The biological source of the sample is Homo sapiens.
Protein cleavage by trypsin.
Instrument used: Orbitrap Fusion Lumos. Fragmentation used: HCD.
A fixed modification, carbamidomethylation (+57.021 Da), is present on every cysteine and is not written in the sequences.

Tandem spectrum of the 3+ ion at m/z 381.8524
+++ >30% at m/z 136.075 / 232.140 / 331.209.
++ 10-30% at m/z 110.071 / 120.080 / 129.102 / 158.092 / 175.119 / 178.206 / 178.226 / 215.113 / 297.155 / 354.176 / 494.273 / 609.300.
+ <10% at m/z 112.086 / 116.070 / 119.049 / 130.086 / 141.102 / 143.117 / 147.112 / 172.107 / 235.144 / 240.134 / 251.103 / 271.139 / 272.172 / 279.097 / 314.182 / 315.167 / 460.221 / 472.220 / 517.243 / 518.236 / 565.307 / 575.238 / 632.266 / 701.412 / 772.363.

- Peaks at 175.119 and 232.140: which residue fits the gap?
  Spacing 57.021 -> glycine (G), residue mass 57.021.

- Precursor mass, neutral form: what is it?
  By the relation M = (m/z − 1.00728) × 3, M is 1142.535 Da.

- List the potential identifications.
  EK(gg)YDYVGR
Est. probability: 0.99

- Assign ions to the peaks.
  imm R-NH3: 112.086
imm Y: 136.075
y1-NH3+: 158.092
y1+: 175.119
y2-NH3+: 215.113
y2+: 232.140
int YD-CO: 251.103
int YD: 279.097
y3-NH3+: 314.182
y3+: 331.209
b2-H2O+: 354.176
y4+: 494.273
b3-H2O+: 517.243
y5+: 609.300
b4-H2O+: 632.266
y6+: 772.363

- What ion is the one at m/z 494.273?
  The peak at m/z 494.273 is y4+: the last 4 residues (YVGR), charge 1+.